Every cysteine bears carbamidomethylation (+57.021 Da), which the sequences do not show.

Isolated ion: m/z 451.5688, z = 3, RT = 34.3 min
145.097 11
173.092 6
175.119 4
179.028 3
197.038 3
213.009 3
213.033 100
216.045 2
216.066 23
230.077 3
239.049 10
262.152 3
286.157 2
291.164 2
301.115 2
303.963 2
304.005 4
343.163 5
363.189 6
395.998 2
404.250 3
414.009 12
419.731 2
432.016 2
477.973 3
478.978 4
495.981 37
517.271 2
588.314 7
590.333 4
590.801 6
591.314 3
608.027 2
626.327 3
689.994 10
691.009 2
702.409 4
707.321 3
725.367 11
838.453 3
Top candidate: TANDLIHAENVR
Confidence: very strong
Calculated mass: 1351.6844 Da
Protein's organism: Danio rerio
Neutral mass: 1351.685 Da
Residues the ladder does not order: N3-L5, E9-V11
Ion assignments:
m/z 145.097: a_2
m/z 173.092: b_2
m/z 175.119: y_1
m/z 363.189: y_6(2+)
m/z 419.731: y_7(2+)
m/z 517.271: y_4
m/z 588.314: y_5
m/z 590.801: y_10(2+)
m/z 626.327: y_11(2+)
m/z 725.367: y_6
m/z 838.453: y_7

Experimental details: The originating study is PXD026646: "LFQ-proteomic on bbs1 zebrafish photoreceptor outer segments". Sample from Danio rerio. Outer segments isolated from dissected retinae, sucrose gradient enrichment, iST kit digestion (trypsin), iRT spike-in; nanoLC C18 (M-Class) on Q Exactive HF-X, DDA top20 HCD, label-free quantification. Conditions of this sample: material: photoreceptor outer segments (retina); genotype: wild type sibling; time: adult, 5 months; extract: sucrose gradient enriched outer segments. Proteolytic enzyme: trypsin. The data were collected using HCD fragmentation.